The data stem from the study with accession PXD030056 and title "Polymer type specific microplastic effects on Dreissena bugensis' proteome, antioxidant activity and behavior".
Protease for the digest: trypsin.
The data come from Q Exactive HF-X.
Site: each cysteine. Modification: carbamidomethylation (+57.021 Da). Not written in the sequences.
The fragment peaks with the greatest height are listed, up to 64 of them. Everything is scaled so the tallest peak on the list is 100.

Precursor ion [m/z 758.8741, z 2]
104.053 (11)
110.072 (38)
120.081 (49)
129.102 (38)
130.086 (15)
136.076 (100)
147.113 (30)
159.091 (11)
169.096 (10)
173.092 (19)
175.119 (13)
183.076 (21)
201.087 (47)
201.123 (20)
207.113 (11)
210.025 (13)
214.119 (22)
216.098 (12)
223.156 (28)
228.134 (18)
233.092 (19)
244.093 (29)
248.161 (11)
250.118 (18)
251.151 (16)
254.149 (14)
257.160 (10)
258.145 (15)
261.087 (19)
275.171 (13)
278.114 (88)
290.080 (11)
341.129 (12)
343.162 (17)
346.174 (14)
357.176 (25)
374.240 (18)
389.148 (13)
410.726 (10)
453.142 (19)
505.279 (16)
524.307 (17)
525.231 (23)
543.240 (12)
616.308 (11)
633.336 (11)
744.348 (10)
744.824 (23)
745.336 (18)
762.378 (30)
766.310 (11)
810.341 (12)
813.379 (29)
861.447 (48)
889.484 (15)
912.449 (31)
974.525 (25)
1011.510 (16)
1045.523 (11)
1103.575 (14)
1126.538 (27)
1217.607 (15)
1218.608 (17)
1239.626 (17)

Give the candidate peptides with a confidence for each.
1. YNIDVVCEYITK	almost certain, 99%

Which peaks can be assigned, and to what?
* 129.102 = y1-H2O
* 130.086 = y1-NH3
* 136.076 = imm. Y
* 147.113 = y1
* 248.161 = y2
* 250.118 = a2
* 261.087 = b2-NH3
* 278.114 = b2
* 343.162 = NID internal
* 389.148 = VCE internal
* 453.142 = CEY internal
* 524.307 = y4
* 813.379 = y6
* 912.449 = y7
* 1011.510 = y8
* 1126.538 = y9
* 1239.626 = y10
Apparently also in the isolation window: EAVNELVEQMVQK/2 at m/z 758.89, with b2 201.087, y2 275.171, y3 374.240, y4 505.279, b5 543.240, y5 633.336, y6 762.378, y7 861.447, y9 1103.575